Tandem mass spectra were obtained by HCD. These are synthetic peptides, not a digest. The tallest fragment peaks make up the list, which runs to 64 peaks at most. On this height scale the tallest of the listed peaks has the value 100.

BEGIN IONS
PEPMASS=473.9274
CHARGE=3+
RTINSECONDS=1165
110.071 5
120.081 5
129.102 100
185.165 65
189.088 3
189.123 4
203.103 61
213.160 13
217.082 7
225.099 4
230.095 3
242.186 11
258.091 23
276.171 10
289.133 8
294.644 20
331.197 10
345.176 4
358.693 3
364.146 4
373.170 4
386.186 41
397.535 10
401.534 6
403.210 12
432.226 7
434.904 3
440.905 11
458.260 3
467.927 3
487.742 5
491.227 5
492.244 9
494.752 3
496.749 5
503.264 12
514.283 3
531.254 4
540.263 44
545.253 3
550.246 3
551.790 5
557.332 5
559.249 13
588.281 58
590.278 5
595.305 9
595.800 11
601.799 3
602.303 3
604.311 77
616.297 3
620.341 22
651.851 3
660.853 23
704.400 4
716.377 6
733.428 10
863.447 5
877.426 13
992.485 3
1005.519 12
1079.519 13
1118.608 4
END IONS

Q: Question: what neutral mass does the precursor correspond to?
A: The neutral mass is 1418.760 Da, from (m/z − 1.00728) × 3.

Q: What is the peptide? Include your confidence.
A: VLKSEFKPC[Carbamidomethyl]KPS
Estimated probability: 0.99

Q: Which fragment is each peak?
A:
y2	203.103
y3	331.197
y4	491.227
y5	588.281
y5++	294.644
y6	716.377
y6++	358.693
y7	863.447
y7++	432.226
y8	992.485
y8++	496.749
y9	1079.519
y9++	540.263
y10++	604.311
y10+++	403.210
y11++	660.853
y11+++	440.905
b2	213.160
b5	557.332
b6	704.400
y8-H2O++	487.742
y9-H2O++	531.254
y10-H2O++	595.305
y10-NH3++	595.800
y11-H2O++	651.851
a2	185.165
parent-H2O+++	467.927
int. SE-CO	189.088
int. SE	217.082
int. PC[Carbamidomethyl]-CO	230.095
int. LK	242.186
int. PC[Carbamidomethyl]	258.091
int. FK	276.171
int. C[Carbamidomethyl]K	289.133
int. KSE	345.176
int. KPC[Carbamidomethyl]	386.186
int. LKSE	458.260
int. KSEF	492.244
int. KPC[Carbamidomethyl]K	514.283
immonium F	120.081